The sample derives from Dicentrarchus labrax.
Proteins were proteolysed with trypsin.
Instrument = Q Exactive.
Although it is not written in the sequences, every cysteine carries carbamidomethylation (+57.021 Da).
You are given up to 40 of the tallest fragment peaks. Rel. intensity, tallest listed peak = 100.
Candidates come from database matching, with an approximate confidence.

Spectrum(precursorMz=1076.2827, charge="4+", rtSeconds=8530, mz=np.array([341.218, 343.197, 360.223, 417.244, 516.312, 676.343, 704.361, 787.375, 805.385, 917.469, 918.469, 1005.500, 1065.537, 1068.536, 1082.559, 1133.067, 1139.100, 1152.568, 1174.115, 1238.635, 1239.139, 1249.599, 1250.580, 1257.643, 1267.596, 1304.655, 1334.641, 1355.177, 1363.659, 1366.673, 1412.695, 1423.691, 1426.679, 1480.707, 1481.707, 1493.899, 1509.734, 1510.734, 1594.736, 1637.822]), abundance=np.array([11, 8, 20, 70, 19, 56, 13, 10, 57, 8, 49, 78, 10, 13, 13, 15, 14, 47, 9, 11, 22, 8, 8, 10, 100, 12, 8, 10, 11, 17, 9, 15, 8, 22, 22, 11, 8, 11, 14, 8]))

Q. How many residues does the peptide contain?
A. 40 residues.

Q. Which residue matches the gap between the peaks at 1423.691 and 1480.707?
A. A gap of 57.016 fits glycine (G), residue mass 57.021.

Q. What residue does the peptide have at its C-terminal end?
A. It is lysine (K).

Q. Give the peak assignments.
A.
360.223,y3
417.244,y4
516.312,y5
676.343,y6
805.385,y7
918.469,y8
1005.500,y9
1152.568,y10
1267.596,y11
1366.673,y12
1423.691,y13
1480.707,y14
1594.736,y15
341.218,b4
704.361,b7
917.469,b9
1257.643,b12
1509.734,b14
1637.822,b15
1174.115,b22 2+
1238.635,b23 2+
343.197,y3-NH3
787.375,y7-H2O
1239.139,b23 2+ 13C
1481.707,y14 13C
1510.734,b14 13C

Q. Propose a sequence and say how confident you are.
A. VLGATDFVNPKDHDKPISEVLAEMTNGGVDFSLECVGNVK, probability 0.99